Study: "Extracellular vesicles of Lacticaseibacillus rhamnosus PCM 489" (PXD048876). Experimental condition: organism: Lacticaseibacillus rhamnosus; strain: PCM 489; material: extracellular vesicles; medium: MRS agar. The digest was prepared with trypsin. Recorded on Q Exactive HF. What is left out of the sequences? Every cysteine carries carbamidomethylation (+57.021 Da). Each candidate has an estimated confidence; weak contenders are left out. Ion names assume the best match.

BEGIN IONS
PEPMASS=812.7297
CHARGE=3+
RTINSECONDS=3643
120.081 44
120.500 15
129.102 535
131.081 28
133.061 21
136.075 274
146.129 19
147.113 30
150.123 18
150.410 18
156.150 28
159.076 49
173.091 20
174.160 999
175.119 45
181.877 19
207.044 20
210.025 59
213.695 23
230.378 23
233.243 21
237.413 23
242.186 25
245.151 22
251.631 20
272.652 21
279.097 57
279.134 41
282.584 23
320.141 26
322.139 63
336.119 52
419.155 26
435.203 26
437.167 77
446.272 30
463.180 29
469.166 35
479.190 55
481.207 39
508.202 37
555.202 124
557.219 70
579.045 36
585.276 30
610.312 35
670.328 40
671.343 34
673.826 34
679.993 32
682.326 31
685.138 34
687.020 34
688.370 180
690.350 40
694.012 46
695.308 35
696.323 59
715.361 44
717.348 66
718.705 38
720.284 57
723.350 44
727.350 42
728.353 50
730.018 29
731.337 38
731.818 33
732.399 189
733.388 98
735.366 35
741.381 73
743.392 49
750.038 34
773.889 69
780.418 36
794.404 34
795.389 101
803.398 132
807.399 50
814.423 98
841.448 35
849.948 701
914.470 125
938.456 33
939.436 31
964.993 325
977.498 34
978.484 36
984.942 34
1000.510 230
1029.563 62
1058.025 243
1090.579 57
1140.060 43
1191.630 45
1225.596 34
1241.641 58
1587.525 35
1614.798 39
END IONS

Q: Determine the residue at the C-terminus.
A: R = arginine.

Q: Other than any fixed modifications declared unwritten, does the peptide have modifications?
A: The answer is no.

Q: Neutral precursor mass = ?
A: The expression (m/z − 1.00728) × 3 evaluates to 2435.167 Da.

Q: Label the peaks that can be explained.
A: 175.119 is y1; 446.272 is y4; 688.370 is y6; 803.398 is y7; 1029.563 is y9; 1241.641 is y11; 849.948 is y15²⁺; 914.470 is y16²⁺; 964.993 is y17²⁺; 1000.510 is y18²⁺; 1058.025 is y19²⁺; 159.076 is b2; 322.139 is b3; 437.167 is b4; 508.202 is b5; 671.343 is y6-NH3; 419.155 is b4-H2O; 720.284 is b7-H2O; 695.308 is b13-H2O²⁺; 131.081 is a2; 336.119 is int GYD; 670.328 is int PGRFPD; 120.081 is imm F; 136.075 is imm Y

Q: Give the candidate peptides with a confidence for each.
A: TGYDATEPGRFPDLIDNQSALR
Reliability: almost certain